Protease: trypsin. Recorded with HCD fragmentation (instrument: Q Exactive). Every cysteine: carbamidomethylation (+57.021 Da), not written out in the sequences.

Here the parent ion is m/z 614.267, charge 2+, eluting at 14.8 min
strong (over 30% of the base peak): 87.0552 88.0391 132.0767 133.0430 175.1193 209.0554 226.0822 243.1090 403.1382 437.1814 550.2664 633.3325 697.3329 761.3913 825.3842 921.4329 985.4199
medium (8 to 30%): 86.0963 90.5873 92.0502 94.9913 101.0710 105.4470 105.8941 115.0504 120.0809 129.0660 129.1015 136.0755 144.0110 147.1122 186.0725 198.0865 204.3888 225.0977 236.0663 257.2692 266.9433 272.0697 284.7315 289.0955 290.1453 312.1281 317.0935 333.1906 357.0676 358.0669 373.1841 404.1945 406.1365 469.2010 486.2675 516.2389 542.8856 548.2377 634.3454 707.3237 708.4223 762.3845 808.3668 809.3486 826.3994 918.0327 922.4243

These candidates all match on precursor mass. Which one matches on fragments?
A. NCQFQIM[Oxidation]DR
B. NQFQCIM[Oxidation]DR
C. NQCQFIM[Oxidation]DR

NQCQFIM[Oxidation]DR (C). Matched b and y ion counts: 6 for A, 6 for B and 9 for C.

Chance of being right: 0.99
Annotation: y1 (175.1193), y2 (290.1453), y3 (437.1814), y4 (550.2664), y5 (697.3329), y6 (825.3842), y7 (985.4199), b2 (243.1090), b3 (403.1382), y3-CH4SO (373.1841), y4-CH4SO (486.2675), y5-CH4SO (633.3325), y6-CH4SO (761.3913), y6-NH3 (808.3668), y6-H2O(2+) (404.1945), y8-H2O(2+) (548.2377), b2-H2O (225.0977), b2-NH3 (226.0822), a1 (87.0552), int. QC (289.0955), immonium L/I (86.0963), immonium D (88.0391), immonium Q (101.0710), immonium F (120.0809), immonium C(cam) (133.0430)